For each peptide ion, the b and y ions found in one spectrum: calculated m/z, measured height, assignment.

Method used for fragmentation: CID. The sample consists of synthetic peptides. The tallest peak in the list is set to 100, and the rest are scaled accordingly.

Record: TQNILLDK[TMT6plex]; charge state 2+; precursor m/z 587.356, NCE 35
230.114 21 b2
344.156 13 b3
359.239 1 y4^2
376.276 32 y1
457.241 50 b4
472.803 13 y6^2
491.303 77 y2
536.832 3 y7^2
570.325 47 b5
604.387 80 y3
683.409 32 b6
717.471 100 y4
798.436 15 b7
830.555 12 y5
944.598 29 y6

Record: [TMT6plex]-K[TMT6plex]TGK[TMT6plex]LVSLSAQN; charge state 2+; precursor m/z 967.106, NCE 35
587.428 8 b1
594.861 5 y9^2
657.957 35 b6^2
688.476 3 b2
701.473 31 b7^2
745.497 2 b3
758.016 38 b8^2
801.531 47 b9^2
837.050 31 b10^2
901.079 100 b11^2
1102.755 4 b4
1215.839 5 b5
1245.736 2 y10
1314.908 9 b6
1346.784 4 y11
1401.940 2 b7
1515.024 2 b8

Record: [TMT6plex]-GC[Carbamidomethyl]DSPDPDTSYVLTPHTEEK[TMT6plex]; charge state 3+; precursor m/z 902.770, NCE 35
376.276 7 y1
436.737 6 y5^2
447.222 2 b2
485.264 17 y6^2
505.318 8 y2
535.788 4 y7^2
562.249 24 b3
592.330 3 y8^2
634.361 8 y3
641.864 3 y9^2
649.281 9 b4
723.396 3 y10^2
735.409 18 y4
746.334 2 b5
817.435 9 y12^2
861.361 63 b6
872.468 13 y5
874.949 2 y13^2
923.475 27 y14^2
969.520 100 y6
980.989 2 y15^2
986.451 3 b16^2
1029.515 2 y16^2
1036.975 3 b17^2
1070.568 25 y7
1073.031 12 y17^2
1073.441 24 b8
1101.497 3 b18^2
1130.545 1 y18^2
1166.018 5 b19^2
1174.488 5 b9
1183.652 18 y8
1261.520 5 b10
1282.720 6 y9
1424.584 8 b11
1445.784 2 y10
1523.652 6 b12
1636.736 5 b13
1737.784 8 b14

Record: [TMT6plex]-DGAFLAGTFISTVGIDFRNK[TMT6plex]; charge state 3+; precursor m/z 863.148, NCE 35
345.197 10 b1
376.276 27 y1
397.248 100 y4^2
402.219 13 b2
473.256 23 b3
490.319 17 y2
539.814 13 y7^2
589.348 10 y8^2
620.324 33 b4
639.872 13 y9^2
646.420 7 y3
683.388 10 y10^2
733.408 43 b5
739.930 17 y11^2
793.488 37 y4
804.445 40 b6
813.464 23 y12^2
892.499 33 y14^2
908.515 10 y5
928.017 47 y15^2
962.514 20 b8
984.559 30 y16^2
1021.599 7 y6
1049.562 10 b18^2
1058.094 33 y17^2
1078.621 40 y7
1093.612 10 y18^2
1106.584 20 b19^2
1109.583 13 b9
1122.123 43 y19^2
1177.689 17 y8
1222.667 13 b10
1278.737 7 y9
1309.699 3 b11
1365.769 20 y10
1478.853 3 y11
1509.815 3 b13
1566.837 3 b14
1679.921 3 b15
1794.948 23 b16